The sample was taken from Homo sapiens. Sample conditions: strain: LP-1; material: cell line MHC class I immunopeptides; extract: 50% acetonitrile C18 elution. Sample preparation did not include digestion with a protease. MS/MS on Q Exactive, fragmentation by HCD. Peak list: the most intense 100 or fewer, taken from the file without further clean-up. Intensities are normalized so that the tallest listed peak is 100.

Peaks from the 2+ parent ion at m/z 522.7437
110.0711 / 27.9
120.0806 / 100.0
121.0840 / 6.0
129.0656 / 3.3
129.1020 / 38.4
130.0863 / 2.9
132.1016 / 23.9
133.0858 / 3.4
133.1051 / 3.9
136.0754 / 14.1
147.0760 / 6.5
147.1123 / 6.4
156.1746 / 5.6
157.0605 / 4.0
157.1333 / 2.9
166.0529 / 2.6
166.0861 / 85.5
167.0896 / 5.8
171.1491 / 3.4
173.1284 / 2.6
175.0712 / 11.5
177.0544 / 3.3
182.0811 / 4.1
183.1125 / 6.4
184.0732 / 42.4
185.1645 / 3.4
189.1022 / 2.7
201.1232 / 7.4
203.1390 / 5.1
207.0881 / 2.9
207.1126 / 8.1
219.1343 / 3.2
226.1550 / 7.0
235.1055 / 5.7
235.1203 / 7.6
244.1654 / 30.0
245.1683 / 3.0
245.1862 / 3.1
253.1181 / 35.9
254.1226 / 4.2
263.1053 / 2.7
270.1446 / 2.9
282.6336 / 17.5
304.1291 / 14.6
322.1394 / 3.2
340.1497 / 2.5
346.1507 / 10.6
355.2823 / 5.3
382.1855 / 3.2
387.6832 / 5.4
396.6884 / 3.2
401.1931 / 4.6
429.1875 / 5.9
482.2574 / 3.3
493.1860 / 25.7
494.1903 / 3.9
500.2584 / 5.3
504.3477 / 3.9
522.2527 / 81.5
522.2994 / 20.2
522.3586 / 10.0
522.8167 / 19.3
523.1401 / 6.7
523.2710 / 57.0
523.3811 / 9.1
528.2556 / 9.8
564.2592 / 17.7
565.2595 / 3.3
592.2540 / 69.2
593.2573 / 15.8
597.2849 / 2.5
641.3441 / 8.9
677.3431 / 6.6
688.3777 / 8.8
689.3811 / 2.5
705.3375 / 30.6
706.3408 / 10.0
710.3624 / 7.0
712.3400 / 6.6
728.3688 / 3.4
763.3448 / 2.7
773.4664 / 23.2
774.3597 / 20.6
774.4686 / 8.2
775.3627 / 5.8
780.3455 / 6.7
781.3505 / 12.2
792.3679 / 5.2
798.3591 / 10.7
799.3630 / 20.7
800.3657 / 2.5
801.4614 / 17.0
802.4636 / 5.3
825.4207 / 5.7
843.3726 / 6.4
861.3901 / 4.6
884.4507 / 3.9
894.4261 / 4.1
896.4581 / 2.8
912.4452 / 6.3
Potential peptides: {"(pyro)-QPHM(ox)VLSSF": "99%"}
Formula: C47H69N11O14S
Calculated mass: 1043.4746 Da
Precursor error: -1.7 ppm
From protein: Fatty acid synthase (FASN, P49327)
Organism: Homo sapiens
Neutral mass: 1043.473 Da
Order not fixed by the main ion series: Q1-H3
Fragment assignments: [(166.0861, "y1+"), (253.1181, "y2+"), (340.1497, "y3+"), (346.1507, "b3+"), (493.1860, "b4+"), (592.2540, "b5+"), (705.3375, "b6+"), (792.3679, "b7+"), (396.6884, "b7++"), (235.1055, "y2-H2O+"), (322.1394, "y3-H2O+"), (429.1875, "b4-CH4SO+"), (528.2556, "b5-CH4SO+"), (641.3441, "b6-CH4SO+"), (728.3688, "b7-CH4SO+"), (774.3597, "b7-H2O+"), (387.6832, "b7-H2O++"), (861.3901, "b8-H2O+"), (564.2592, "a5+"), (677.3431, "a6+"), (147.0760, "int SS-CO"), (157.0605, "int SS-H2O"), (173.1284, "int LS-CO"), (175.0712, "int SS"), (183.1125, "int LS-H2O"), (201.1232, "int LS"), (235.1203, "int PH"), (110.0711, "Imm-H"), (120.0806, "Imm-F"), (121.0840, "Imm-F M+1"), (167.0896, "y1+ M+1"), (254.1226, "y2+ M+1"), (494.1903, "b4+ M+1"), (565.2595, "a5+ M+1"), (593.2573, "b5+ M+1"), (706.3408, "b6+ M+1"), (775.3627, "b7-H2O+ M+1")]